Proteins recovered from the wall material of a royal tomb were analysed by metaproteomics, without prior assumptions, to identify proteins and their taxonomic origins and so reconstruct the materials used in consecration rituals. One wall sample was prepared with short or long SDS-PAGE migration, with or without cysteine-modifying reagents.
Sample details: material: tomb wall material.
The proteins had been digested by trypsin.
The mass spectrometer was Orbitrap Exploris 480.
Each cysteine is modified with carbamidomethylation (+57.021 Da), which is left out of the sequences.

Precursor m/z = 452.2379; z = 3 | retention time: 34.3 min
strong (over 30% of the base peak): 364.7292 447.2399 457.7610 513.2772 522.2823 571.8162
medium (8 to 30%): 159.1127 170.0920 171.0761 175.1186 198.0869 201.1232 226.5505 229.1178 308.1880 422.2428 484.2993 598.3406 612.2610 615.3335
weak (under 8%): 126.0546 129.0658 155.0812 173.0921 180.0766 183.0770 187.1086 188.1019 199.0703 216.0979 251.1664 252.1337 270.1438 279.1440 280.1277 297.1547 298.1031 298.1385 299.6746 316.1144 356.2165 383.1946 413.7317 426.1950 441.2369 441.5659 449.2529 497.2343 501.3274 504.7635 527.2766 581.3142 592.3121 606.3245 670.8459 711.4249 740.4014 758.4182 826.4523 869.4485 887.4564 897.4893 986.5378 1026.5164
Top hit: [-17.0265]-QTVEADINGLRR, 0.90
Mods: cyclisation to pyroglutamate on the N-terminus; Formula: C56H95N19O20; Calculated monoisotopic mass: 1353.7001 Da; Intensity explained: 61%; Bond coverage: 8 of 11; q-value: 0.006; Order taken from the database: Q1-T2, G9-R11
Assigned peaks:
175.1186 → y1
501.3274 → y4
251.1664 → y4++
308.1880 → y5++
364.7292 → y6++
422.2428 → y7++
457.7610 → y8++
522.2823 → y9++
571.8162 → y10++
484.2993 → y4-NH3
598.3406 → y5-NH3
299.6746 → y5-NH3++
711.4249 → y6-NH3
356.2165 → y6-NH3++
826.4523 → y7-NH3
413.7317 → y7-NH3++
897.4893 → y8-NH3
449.2529 → y8-NH3++
513.2772 → y9-H2O++
201.1232 → TV internal
229.1178 → VE internal
298.1031 → EAD-H2O internal
316.1144 → EAD internal